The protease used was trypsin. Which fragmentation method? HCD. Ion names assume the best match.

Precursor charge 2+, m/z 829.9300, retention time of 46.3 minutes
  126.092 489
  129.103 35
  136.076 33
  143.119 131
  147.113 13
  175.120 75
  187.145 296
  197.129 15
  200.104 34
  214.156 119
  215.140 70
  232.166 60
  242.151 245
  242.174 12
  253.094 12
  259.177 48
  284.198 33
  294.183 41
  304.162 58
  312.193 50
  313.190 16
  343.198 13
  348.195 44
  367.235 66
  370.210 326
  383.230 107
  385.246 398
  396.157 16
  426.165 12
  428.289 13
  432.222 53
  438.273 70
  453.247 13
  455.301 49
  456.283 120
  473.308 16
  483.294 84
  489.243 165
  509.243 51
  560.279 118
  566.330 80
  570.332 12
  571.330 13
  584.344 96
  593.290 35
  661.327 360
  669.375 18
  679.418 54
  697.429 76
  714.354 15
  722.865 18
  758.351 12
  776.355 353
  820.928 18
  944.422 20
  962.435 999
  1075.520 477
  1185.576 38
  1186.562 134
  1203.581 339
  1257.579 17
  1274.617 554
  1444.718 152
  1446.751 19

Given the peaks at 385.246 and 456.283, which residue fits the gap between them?
gap=71.037; residue=alanine (A); residue mass=71.037

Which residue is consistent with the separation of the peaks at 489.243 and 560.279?
The residue mass of alanine (A) is 71.037, which matches the gap of 71.036.

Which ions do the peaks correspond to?
175.120: y1
304.162: y2
432.222: y3
489.243: y4
560.279: y5
661.327: y6
776.355: y7
962.435: y8
1075.520: y9
1203.581: y10
1274.617: y11
1444.718: y12
722.865: y12 2+
215.140: b2
385.246: b3
456.283: b4
584.344: b5
697.429: b6
758.351: y7-H2O
944.422: y8-H2O
1185.576: y10-H2O
1186.562: y10-NH3
593.290: y10-H2O 2+
1257.579: y11-NH3
714.354: y12-NH3 2+
197.129: b2-H2O
367.235: b3-H2O
438.273: b4-H2O
566.330: b5-H2O
679.418: b6-H2O
187.145: a2
428.289: a4
820.928: prec-H2O 2+
200.104: internal-AQ
214.156: internal-K[+42.0106]A-CO
242.151: internal-K[+42.0106]A
284.198: internal-IK[+42.0106]
313.190: internal-AQI
370.210: internal-K[+42.0106]AQ
483.294: internal-IK[+42.0106]AQ
126.092: immonium K(ac)-NH3
143.119: immonium K(ac)

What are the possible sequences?
* TIK[+42.0106]AQIWDTAGQER (99%)